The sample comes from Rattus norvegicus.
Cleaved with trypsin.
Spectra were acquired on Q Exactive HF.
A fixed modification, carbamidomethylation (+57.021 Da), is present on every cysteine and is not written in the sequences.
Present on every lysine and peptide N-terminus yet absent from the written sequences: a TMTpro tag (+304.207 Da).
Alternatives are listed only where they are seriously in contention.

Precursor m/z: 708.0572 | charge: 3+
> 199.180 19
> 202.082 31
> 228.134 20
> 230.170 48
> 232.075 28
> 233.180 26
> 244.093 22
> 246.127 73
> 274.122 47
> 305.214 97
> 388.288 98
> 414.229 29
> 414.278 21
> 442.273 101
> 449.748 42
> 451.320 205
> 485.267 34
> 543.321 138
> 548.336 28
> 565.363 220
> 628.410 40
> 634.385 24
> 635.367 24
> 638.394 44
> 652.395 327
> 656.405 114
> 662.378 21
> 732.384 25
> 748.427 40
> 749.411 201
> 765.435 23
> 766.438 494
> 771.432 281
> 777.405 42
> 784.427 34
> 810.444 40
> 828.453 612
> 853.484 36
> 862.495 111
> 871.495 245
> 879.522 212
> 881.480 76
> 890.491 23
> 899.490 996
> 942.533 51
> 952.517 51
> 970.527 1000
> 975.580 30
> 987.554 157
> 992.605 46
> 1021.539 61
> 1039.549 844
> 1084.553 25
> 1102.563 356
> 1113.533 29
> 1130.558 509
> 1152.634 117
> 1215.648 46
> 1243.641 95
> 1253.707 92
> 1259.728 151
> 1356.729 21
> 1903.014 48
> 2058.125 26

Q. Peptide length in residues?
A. 14 residues.

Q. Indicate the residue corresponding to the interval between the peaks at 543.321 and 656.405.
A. A residue mass of 113.084, that of leucine or isoleucine (L/I), matches the observed gap of 113.084.

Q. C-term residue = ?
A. K, lysine.

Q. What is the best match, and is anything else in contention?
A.
1. HTLDGAACLLNSNK (confidence 99%)

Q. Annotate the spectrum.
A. b(7) 970.527, b(6) 899.490, b(5) 828.453, b(8) 1130.558, y(4) 766.438, a(8) 1102.563, y(3) 652.395, b(4) 771.432, a(6) 871.495, y(2) 565.363, y(5) 879.522, y(1) 451.320, y(4)-NH3 749.411, b(2) 543.321, y(7) 1152.634, b(3) 656.405, y(5)-NH3 862.495, b(1) 442.273, intact tag 305.214, b(9) 1243.641, b(6)-H2O 881.480, int. CL-CO 246.127, b(7)-H2O 952.517, a(7) 942.533, int. CL 274.122, y(6) 992.605, a(9) 1215.648, b(3)-H2O 638.394, y(4)-H2O 748.427, a(3) 628.410, b(5)-H2O 810.444, int. NS 202.082, y(6)-NH3 975.580, int. AC 232.075, y(2)-NH3 548.336, y(3)-NH3 635.367, y(3)-H2O 634.385, int. DGA 244.093, a(1) 414.278, b(10) 1356.729, int. LN 228.134